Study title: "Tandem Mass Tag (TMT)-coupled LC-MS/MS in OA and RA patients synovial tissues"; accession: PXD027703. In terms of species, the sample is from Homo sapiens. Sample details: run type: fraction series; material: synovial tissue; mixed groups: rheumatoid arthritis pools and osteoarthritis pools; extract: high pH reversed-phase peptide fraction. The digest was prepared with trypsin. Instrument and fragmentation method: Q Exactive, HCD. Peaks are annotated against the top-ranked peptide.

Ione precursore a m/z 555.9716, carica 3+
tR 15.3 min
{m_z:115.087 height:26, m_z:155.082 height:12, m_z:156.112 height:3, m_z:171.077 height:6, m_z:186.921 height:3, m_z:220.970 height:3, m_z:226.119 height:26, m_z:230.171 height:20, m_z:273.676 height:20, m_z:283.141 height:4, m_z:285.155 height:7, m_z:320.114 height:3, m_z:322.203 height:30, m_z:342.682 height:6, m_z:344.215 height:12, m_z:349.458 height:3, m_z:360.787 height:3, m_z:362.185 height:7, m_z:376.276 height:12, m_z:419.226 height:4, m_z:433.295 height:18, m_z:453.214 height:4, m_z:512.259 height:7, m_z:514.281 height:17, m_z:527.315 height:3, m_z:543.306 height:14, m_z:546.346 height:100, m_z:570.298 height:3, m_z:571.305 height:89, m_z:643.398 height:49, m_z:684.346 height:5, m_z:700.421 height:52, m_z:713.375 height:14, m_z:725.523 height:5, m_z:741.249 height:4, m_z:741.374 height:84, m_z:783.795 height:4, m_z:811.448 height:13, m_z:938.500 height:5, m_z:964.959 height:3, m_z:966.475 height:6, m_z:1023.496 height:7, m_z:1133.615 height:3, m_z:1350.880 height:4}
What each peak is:
  376.28 y1 +K[TMT6plex]
  433.30 y2 +G
  546.35 y3 +P[Oxidation]
  273.68 y3(2+)
  643.40 y4 +P
  322.20 y4(2+)
  700.42 y5 +G
  344.22 b2 +[TMT6plex]-GG
  514.28 b4 +P[Oxidation]G
  571.31 b5 +G
  684.35 b6 +P[Oxidation]
  741.37 b7 +G
  966.48 b9 +PQ
  1023.50 b10 +G
  811.45 y6-NH3
  543.31 a5
  713.38 a7
  155.08 int. GP
  171.08 int. GP[Oxidation]
  226.12 int. PQ
  283.14 int. GPQ
  230.17 tag ion
Ranking:
* [TMT6plex]-GGP[Oxidation]GGP[Oxidation]GPQGPP[Oxidation]GK[TMT6plex] (confidence 75%)